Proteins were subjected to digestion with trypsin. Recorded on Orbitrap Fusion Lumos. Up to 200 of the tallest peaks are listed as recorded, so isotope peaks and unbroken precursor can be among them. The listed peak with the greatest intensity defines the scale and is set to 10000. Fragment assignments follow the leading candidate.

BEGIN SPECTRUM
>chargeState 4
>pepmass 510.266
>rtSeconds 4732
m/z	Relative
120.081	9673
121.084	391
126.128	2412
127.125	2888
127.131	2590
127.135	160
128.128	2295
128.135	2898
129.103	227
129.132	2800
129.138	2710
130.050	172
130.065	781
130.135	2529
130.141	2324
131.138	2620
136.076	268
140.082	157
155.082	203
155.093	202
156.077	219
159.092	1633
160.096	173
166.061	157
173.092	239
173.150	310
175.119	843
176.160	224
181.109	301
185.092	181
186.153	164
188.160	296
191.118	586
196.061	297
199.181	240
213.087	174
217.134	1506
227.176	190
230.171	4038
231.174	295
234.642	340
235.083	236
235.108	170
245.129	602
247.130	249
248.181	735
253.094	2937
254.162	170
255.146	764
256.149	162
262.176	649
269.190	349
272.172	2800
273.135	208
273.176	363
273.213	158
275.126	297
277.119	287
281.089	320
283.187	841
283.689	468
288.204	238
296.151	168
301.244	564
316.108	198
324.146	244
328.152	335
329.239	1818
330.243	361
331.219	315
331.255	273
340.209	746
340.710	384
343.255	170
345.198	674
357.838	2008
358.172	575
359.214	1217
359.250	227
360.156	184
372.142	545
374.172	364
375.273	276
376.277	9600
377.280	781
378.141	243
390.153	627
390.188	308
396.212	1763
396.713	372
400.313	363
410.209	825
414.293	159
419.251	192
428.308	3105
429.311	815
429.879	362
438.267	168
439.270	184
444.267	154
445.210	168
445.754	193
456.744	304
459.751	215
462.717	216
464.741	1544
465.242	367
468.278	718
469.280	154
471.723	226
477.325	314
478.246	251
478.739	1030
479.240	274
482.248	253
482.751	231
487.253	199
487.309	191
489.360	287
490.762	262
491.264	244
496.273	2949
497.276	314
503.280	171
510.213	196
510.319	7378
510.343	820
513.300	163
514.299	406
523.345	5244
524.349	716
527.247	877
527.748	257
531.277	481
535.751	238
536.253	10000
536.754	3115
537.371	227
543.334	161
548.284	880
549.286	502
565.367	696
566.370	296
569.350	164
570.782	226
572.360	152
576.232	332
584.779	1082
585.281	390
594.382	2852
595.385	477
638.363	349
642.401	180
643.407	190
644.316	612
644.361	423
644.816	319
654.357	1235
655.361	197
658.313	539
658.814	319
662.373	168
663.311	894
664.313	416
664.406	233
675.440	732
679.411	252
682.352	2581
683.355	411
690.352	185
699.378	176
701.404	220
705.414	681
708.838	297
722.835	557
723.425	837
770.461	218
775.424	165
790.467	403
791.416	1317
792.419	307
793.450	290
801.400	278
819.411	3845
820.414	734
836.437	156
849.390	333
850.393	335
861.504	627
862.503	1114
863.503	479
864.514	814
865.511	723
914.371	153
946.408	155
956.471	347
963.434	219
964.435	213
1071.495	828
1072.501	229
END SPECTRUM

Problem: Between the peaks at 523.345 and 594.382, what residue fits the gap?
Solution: Delta = 71.037; match: alanine (A) (residue mass 71.037).

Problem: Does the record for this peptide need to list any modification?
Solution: Yes. Modification(s): a TMT 6/10/11-plex tag on the N-terminus and a TMT 6/10/11-plex tag on K12.

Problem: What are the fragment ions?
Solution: y1 +K[TMT6plex] = 376.277, y2 +F = 523.345, y2^2 = 262.176, y3 +A = 594.382, y4 +E = 723.425, b1 +[TMT6plex]-E = 359.214, b2 +H = 496.273, b3 +W = 682.352, b4 +H = 819.411, b4^2 = 410.209, b5 +H = 956.471, b5^2 = 478.739, b6 +D = 1071.495, b6^2 = 536.253, b6^3 = 357.838, b7^2 +P = 584.779, b7^3 = 390.188, b8^2 +F = 658.313, b9^2 +E = 722.835, y1-NH3 = 359.250, y4-H2O = 705.414, b4-H2O = 801.400, b6-H2O^2 = 527.247, a1 = 331.219, a2 = 468.278, a3 = 654.357, a4 = 791.416, int(DP-CO) = 185.092, int(DP) = 213.087, int(PF-CO) = 217.134, int(PF) = 245.129, int(HH-CO) = 247.130, int(HD) = 253.094, int(HH) = 275.126, int(FE) = 277.119, int(HW-CO) = 296.151, int(HW) = 324.146, int(DPF) = 360.156, int(PFE) = 374.172, int(HHD) = 390.153, int(PFEA) = 445.210, int(WHHD) = 576.232, F immonium = 120.081, W immonium = 159.092, whole tag = 230.171, reporter ion = 126.128, reporter ion = 127.125, reporter ion = 127.131, reporter ion = 127.135, reporter ion = 128.128, reporter ion = 128.135, reporter ion = 129.132, reporter ion = 129.138, reporter ion = 130.135, reporter ion = 130.141, reporter ion = 131.138, F immonium M+1 = 121.084, W immonium M+1 = 160.096, whole tag M+1 = 231.174, b6^3 M+1 = 358.172, y1 M+1 = 377.280, a2 M+1 = 469.280, b5^2 M+1 = 479.240, b2 M+1 = 497.276, y2 M+1 = 524.349, b6-H2O^2 M+1 = 527.748, b6^2 M+1 = 536.754, b7^2 M+1 = 585.281, y3 M+1 = 595.385, a3 M+1 = 655.361, b8^2 M+1 = 658.814, b3 M+1 = 683.355, a4 M+1 = 792.419, b4 M+1 = 820.414, b6 M+1 = 1072.501

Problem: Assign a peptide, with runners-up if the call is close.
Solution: {"[TMT6plex]-EHWHHDPFEAFK[TMT6plex]": 0.99}

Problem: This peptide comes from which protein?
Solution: Aminoacylase-1 (Acy1, Q99JW2), residues 89 to 100.

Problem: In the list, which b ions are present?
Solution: b1, b2, b3, b4, b5, b6, b7, b8 and b9.

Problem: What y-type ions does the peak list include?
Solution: y1, y2, y3 and y4.